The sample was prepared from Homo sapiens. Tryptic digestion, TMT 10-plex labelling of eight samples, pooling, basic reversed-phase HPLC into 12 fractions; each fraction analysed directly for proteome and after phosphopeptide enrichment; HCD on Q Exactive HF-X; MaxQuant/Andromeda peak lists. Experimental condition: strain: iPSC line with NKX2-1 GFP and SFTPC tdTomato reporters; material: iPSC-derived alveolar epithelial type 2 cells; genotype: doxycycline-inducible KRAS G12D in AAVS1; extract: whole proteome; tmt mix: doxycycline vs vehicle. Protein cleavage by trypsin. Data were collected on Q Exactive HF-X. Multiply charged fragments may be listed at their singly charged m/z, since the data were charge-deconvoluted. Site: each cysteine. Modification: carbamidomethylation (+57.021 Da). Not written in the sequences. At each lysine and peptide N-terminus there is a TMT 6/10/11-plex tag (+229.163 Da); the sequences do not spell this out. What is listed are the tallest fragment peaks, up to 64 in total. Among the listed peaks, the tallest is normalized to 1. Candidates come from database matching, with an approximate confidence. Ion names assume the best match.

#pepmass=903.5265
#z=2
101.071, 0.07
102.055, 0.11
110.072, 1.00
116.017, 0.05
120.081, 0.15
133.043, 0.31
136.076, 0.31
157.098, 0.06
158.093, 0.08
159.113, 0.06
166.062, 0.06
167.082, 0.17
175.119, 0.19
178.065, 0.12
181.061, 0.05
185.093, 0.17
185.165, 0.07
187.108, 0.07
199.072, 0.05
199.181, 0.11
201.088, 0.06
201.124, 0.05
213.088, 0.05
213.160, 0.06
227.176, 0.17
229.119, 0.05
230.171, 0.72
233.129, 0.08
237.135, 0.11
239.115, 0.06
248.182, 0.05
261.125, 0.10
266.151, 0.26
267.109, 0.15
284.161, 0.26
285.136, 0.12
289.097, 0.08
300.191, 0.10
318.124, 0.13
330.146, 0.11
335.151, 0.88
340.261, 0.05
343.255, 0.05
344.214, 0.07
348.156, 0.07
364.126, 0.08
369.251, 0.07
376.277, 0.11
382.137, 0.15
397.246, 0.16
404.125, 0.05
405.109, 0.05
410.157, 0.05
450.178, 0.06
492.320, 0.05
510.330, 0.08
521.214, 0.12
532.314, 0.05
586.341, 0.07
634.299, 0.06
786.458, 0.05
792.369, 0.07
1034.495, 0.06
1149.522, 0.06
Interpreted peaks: 376.277 y(1)+ | 344.214 b(1)+ | 586.341 b(3)+ | 786.458 b(5)+ | 102.055 immonium E | 230.171 cleaved tag
ID: NLEISIDTLMAK (prob. 90%)
Modifications: only the fixed ones
Molecular formula: C74[13C]8H142N16[15N]2O24S
Matched intensity: 13%
Cleavages seen: 4 of 11
Species: Homo sapiens
Order not shown by the fragments: L2-E3, I4-S5, I6-A11